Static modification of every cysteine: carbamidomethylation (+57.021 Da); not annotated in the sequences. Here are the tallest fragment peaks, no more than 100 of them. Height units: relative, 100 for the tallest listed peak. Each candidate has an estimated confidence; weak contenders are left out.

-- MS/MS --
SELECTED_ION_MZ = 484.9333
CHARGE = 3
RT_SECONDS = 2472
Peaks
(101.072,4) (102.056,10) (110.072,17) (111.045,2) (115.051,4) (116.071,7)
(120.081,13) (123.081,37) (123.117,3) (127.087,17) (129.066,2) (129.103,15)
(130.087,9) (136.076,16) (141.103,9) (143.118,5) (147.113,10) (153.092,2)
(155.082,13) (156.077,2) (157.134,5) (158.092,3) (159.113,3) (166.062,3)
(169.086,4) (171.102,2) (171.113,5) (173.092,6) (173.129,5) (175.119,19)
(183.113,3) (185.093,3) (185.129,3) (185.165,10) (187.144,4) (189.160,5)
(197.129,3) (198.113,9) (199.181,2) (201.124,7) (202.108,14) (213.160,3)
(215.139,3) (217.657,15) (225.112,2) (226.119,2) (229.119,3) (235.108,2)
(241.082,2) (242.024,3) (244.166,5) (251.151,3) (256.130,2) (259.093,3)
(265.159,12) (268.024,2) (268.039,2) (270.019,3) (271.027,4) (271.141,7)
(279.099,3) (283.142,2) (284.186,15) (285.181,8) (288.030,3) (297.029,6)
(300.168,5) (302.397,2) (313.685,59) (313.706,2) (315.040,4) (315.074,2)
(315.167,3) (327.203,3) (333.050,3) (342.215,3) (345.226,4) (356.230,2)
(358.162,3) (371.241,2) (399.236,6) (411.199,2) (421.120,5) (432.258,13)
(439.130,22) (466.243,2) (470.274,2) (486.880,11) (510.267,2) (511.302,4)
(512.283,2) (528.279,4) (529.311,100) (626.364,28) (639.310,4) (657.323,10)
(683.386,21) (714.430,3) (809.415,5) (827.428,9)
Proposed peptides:
  GK(gg)VEELGPPSAVR: confident, 99%
Modifications: a diglycine remnant of ubiquitin on K2
Molecular formula: C62H105N19O21
Calculated monoisotopic mass: 1451.7732 Da
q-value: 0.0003
Protein's organism: Homo sapiens
Observed mass: 1451.778 Da
Residues whose order the peaks leave open: G1-K2, A11-V12
Identified fragments:
immonium E 102.056
internal-GP-CO 127.087
internal-LG-CO 143.118
internal-GP 155.082
y(1)-NH3 158.092
internal-LG 171.113
y(1) 175.119
internal-PS 185.093
internal-VE-CO 201.124
internal-VE 229.119
internal-EE-H2O 241.082
b(4)-NH3++ 256.130
internal-EE 259.093
y(5)++ 265.159
b(2)-NH3 283.142
b(2) 300.168
y(6)++ 313.685
internal-K(gg)V 342.215
y(3) 345.226
internal-VEE 358.162
a(3) 371.241
b(3) 399.236
y(4) 432.258
b(4)-H2O 510.267
y(5)-H2O 511.302
y(5)-NH3 512.283
b(4) 528.279
y(5) 529.311
y(6) 626.364
b(5)-H2O 639.310
b(5) 657.323
y(7) 683.386
b(7)-H2O 809.415
b(7) 827.428

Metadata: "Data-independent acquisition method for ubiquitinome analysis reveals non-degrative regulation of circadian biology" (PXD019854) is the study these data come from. Species sampled: Homo sapiens. Lysis in SDC buffer, reduction/alkylation, trypsin/LysC digestion; basic reversed-phase fractionation into 96 fractions concatenated into pools; K-ε-GG antibody diGly enrichment; nanoLC (50 cm C18) on Q Exactive HF-X, DDA Top12 HCD for library. Experimental condition: strain: U2OS; material: cells; treatment: MG132 (proteasome inhibitor); dose: 10 µM; time: 4 h; medium: DMEM with 10% fetal bovine serum; extract: diGly (K-ε-GG) antibody enrichment; fraction: pool P2. Proteolytic enzyme: trypsin. For these spectra the fragmentation method was HCD.